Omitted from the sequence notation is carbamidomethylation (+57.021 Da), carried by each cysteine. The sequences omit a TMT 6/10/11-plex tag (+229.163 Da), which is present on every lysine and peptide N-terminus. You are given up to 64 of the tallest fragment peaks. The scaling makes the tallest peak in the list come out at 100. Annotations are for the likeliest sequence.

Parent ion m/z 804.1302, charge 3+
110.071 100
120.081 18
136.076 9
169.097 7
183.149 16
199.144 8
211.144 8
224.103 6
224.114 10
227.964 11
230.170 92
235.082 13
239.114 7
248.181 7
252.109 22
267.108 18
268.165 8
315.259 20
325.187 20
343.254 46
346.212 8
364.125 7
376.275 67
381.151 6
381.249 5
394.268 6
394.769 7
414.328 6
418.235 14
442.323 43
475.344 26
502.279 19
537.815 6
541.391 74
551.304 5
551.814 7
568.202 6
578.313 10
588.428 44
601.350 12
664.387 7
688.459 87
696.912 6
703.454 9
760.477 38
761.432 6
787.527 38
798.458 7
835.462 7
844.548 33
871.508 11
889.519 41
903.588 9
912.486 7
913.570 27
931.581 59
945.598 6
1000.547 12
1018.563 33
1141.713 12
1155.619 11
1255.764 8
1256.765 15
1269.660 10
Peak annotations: 376.275 is y1; 475.344 is y2; 588.428 is y3; 703.454 is y4; 760.477 is y5; 889.519 is y6; 1018.563 is y7; 1155.619 is y8; 578.313 is y8²⁺; 1269.660 is y9; 343.254 is b1; 442.323 is b2; 541.391 is b3; 688.459 is b4; 787.527 is b5; 844.548 is b6; 931.581 is b7; 1141.713 is b9; 1255.764 is b10; 696.912 is b11²⁺; 761.432 is b12²⁺; 871.508 is y6-H2O; 1000.547 is y7-H2O; 913.570 is b7-H2O; 315.259 is a1; 414.328 is a2; 903.588 is a7; 798.458 is parent-NH3³⁺; 183.149 is internal PI-CO; 199.144 is internal VV; 211.144 is internal PI; 224.114 is internal NH-CO; 239.114 is internal HE-CO; 252.109 is internal NH; 267.108 is internal HE; 325.187 is internal PIN; 346.212 is internal VVF; 381.151 is internal NHE; 110.071 is immonium H; 120.081 is immonium F; 230.170 is tag ion
Possible sequences:
* IVVFVGSPINHEEGDLVK: 0.99
Calculated monoisotopic mass: 2409.3673 Da | Error: +0.6 ppm | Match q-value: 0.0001 | Species: Drosophila melanogaster | Measured neutral mass: 2409.369 Da | Residues the ladder does not order: P8-I9

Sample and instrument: The sample comes from Drosophila melanogaster. Conditions of this sample: material: embryos; time: 18-24 h after egg laying; extract: anti-HA immunoprecipitation; mixed conditions: BRWD3-HA IP and Oregon-R control IP, 3 replicates each. The proteins underwent trypsin digestion. Mass spectrometer: Orbitrap Fusion. Fragmentation method: HCD.